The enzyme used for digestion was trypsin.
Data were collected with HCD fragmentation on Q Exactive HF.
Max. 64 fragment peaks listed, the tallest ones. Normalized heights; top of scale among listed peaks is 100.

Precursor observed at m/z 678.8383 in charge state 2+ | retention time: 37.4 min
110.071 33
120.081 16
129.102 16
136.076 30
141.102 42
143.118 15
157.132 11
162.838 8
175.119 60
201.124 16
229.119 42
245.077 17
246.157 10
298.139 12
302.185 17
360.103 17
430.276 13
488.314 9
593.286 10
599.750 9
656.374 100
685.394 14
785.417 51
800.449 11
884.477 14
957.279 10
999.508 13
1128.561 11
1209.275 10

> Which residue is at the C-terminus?
Arginine, R.

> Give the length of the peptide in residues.
Its length is 12 residues.

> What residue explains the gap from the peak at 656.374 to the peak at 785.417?
The observed gap, 129.043, agrees with the residue mass of glutamate (E), 129.043.

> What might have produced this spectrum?
- LDEDVEPEAIAR (0.99)

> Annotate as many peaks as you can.
175.12	y1
201.12	a2
229.12	b2
245.08	int DE
246.16	y2
298.14	int PEA
360.10	int DED
430.28	y4
656.37	y6
785.42	y7
884.48	y8
999.51	y9
1128.56	y10

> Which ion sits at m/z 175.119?
The m/z 175.119 peak is y1, meaning the last residue (R), charge 1+.

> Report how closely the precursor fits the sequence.
Since the calculated m/z is 678.8357, the error works out to +3.8 ppm.